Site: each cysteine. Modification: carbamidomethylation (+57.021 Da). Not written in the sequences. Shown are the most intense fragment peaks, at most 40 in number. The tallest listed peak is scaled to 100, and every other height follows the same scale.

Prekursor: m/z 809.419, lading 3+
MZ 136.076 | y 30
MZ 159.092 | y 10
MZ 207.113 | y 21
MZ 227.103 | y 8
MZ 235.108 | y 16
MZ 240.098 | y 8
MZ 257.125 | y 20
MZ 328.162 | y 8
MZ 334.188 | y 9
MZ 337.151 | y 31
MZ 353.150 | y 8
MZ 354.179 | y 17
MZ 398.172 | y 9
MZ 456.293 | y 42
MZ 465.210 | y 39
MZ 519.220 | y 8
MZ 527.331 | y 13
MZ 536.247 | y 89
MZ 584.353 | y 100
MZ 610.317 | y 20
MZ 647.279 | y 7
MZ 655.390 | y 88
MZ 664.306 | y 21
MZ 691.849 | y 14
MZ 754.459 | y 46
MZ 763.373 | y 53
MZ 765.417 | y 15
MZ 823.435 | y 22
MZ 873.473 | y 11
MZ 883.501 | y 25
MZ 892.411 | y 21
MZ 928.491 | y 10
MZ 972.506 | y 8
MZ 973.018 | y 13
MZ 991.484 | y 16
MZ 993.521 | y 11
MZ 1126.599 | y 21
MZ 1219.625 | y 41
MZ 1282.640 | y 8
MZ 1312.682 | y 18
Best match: EPQQAQVPHVWGWEVAGAPALR, very high
Chemical formula: C111H164N32O30 | Matched intensity: 72% | Bond coverage: 10 of 21 | Source protein: Mitotic interactor and substrate of PLK1 (MISP, Q8IVT2) | Stretches of unproven order: E1-P2, Q3-V7, P8-V10, G12-W13, P19-R22
Peaks accounted for: 159.09 imm(W), 227.10 b2, 257.13 int QQ, 328.16 int QQA, 334.19 int VPH, 337.15 b3-H2O, 354.18 int PQQ, 456.29 y4, 465.21 b4-H2O, 527.33 y5, 536.25 b5-H2O, 584.35 y6, 655.39 y7, 664.31 b6-H2O, 754.46 y8, 763.37 b7-H2O, 823.44 y15(2+), 883.50 y9, 928.49 y17-NH3(2+), 1126.60 y11, 1282.64 b11-H2O, 1312.68 y12

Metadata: The analysed material came from Homo sapiens. Method used for fragmentation: HCD.